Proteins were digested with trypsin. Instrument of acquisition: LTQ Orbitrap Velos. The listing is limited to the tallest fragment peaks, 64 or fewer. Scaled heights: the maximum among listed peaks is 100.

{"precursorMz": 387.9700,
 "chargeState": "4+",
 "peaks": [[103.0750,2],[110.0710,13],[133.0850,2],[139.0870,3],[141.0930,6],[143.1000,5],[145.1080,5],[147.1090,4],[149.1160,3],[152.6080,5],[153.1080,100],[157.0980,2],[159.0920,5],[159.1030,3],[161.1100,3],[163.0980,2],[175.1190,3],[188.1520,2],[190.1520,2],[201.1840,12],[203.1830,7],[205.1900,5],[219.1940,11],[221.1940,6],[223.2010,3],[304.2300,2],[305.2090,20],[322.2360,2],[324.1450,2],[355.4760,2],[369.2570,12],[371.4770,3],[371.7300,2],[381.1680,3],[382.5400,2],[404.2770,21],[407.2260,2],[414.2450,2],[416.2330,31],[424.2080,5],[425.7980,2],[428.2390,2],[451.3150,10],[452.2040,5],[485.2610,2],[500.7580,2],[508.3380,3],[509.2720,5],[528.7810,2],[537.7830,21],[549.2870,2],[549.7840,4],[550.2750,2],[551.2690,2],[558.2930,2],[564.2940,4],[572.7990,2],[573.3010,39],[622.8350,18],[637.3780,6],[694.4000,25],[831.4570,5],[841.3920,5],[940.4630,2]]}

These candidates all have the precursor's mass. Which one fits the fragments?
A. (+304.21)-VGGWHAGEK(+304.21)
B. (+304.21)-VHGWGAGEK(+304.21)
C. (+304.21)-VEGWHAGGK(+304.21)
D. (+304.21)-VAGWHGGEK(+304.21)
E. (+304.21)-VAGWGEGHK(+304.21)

Best fit: D
b and y ions matched in the spectrum: 7 for A, 7 for B, 6 for C, 13 for D and 9 for E.

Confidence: 90%
Peak annotations:
110.0710  Imm-H
159.0920  Imm-W
305.2090  cleaved tag
324.1450  int. WH
381.1680  int. GWH
382.5400  y8^3+
404.2770  b1
407.2260  y5-H2O^2+
416.2330  y5^2+
428.2390  b5^2+
451.3150  y1
452.2040  int. AGWH
485.2610  b7^2+
500.7580  y6-NH3^2+
509.2720  y6^2+
528.7810  y7-H2O^2+
537.7830  y7^2+
549.7840  b8^2+
564.2940  y8-H2O^2+
573.3010  y8^2+
637.3780  y3
694.4000  y4
831.4570  y5